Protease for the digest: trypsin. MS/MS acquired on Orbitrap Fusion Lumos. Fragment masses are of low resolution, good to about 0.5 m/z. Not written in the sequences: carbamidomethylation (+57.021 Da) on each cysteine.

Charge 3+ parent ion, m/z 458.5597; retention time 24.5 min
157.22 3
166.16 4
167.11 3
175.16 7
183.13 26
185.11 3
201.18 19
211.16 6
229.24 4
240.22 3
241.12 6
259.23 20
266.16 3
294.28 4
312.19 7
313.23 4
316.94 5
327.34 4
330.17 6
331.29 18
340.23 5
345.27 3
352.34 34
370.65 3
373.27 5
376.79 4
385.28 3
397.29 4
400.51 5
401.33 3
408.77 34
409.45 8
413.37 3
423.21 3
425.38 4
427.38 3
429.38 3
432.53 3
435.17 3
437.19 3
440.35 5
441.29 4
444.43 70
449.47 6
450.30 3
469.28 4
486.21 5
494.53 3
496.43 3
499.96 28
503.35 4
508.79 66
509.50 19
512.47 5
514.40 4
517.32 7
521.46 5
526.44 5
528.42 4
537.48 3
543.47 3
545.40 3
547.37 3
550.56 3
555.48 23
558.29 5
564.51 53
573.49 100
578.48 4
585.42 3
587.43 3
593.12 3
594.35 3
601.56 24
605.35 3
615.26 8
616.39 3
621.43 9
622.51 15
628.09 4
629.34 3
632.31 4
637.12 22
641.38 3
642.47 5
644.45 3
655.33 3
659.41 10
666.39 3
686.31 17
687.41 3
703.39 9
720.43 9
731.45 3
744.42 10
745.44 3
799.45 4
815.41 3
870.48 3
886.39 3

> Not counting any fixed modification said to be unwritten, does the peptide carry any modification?
No.

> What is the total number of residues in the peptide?
Length: 12 residues.

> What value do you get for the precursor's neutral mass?
1372.657 Da, from (m/z − 1.00728) × 3.

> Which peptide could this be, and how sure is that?
* EVEEAIADADRR (confidence 0.99)

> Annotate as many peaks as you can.
y1 (175.16); a2 (201.18); y4(2+) (259.23); y2 (331.29); y6(2+) (352.34); y7(2+) (408.77); y8(2+) (444.43); y9-H2O(2+) (499.96); y9(2+) (508.79); y4 (517.32); b5 (558.29); y10-H2O(2+) (564.51); y10(2+) (573.49); y5 (632.31); y6-NH3 (686.31); y6-NH3 13C (687.41); y6 (703.39)

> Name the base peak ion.
You are looking at y10(2+) at m/z 573.49, which corresponds to the last 10 residues (EEAIADADRR), charge 2+.

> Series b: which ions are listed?
b5.

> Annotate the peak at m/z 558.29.
m/z 558.29 is due to b5, that is, the first 5 residues (EVEEA), charge 1+.